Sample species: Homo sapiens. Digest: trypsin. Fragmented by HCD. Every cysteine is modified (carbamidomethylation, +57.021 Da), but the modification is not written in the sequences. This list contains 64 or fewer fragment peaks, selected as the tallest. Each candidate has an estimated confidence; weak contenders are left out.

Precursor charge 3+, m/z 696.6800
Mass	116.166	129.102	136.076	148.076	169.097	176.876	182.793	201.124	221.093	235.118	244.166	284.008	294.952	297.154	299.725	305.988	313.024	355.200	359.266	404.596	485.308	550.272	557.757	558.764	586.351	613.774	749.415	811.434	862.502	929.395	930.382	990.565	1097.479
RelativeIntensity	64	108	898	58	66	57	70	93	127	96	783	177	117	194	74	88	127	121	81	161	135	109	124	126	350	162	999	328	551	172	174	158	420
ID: YGMNPHQTPAQLYTLQPK at M+1
How sure: 55%
Other candidates: YGMN[+0.9840]PHQTPAQLYTLQPK (prob. 35%)
The extra dalton could be deamidation or an isotope peak.
Protein's organism: Homo sapiens
Fragment ions, taking the likeliest candidate:
749.415	y6
136.076	imm(Y)
244.166	y2
862.502	y7
1097.479	b10
586.351	y5
811.434	y14^2
297.154	int(PAQ)
929.395	b8
990.565	y8
485.308	y4
221.093	b2
355.200	y3-NH3
129.102	y1-H2O
235.118	int(PH)
169.097	int(PA)